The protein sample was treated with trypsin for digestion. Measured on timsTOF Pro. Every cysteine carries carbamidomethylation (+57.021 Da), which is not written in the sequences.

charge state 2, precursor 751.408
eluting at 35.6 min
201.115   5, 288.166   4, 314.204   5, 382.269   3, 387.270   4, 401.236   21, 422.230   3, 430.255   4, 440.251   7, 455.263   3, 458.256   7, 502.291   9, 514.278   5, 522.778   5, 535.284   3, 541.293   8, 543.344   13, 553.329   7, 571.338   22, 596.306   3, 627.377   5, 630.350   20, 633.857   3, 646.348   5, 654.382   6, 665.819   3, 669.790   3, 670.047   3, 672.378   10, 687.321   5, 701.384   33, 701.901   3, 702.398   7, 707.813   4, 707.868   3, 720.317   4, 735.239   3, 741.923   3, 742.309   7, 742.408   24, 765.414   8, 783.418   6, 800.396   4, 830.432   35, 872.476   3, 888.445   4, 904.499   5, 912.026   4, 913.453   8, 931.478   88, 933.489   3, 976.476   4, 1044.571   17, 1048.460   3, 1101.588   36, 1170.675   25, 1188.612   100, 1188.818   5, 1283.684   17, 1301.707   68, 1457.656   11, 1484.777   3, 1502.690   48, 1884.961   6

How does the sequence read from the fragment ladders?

The precursor m/z of 751.408 at charge 2+ translates to a neutral mass of 1500.801 Da.

From a start of water plus a proton (19.018), the y ions read from the C-terminal end:
y? 387.270: +368.252 = an unassigned stretch
y? 502.291: +115.021 = D
y? 630.350: +128.059 = Q
y? 701.384: +71.034 = A
y? 830.432: +129.048 = E
y? 931.478: +101.046 = T
y? 1044.571: +113.093 = L/I
y? 1101.588: +57.017 = G
y? 1188.612: +87.024 = S
y? 1301.707: +113.095 = L/I
The last y ion falls 200.10 short of MH+, which corresponds to possibly L/I + S, or T + V (order not shown)

From a start of one proton (1.007), the b ions read from the N-terminal end:
b? 314.204: +313.197 = an unassigned stretch
b? 401.236: +87.032 = S
b? 458.256: +57.020 = G
b? 571.338: +113.082 = L/I
b? 672.378: +101.040 = T
b? 872.476: +200.098 = possibly A + E, or L/I + S, or T + V (order not shown)

What the steps support is [gap 200.10]LSGLTEAQD[gap 368.252]; they leave the rest open. Mass does not tell L from I, so L stands for either.

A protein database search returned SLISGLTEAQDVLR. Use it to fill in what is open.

- SL: calculated 200.116, observed 200.10
- VLR: calculated 368.254, observed 368.252
Calculated mass 1500.815 Da; observed 1500.801 Da.

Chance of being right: 0.99
Ion assignments:
387.270: y3
502.291: y4
630.350: y5
701.384: y6
830.432: y7
931.478: y8
1044.571: y9
522.778: y9++
1101.588: y10
1188.612: y11
1301.707: y12
314.204: b3
401.236: b4
458.256: b5
571.338: b6
672.378: b7
872.476: b9
913.453: y8-H2O
514.278: y9-NH3++
1283.684: y12-H2O
440.251: b5-H2O
553.329: b6-H2O
654.382: b7-H2O
783.418: b8-H2O
543.344: a6
742.408: precursor-H2O++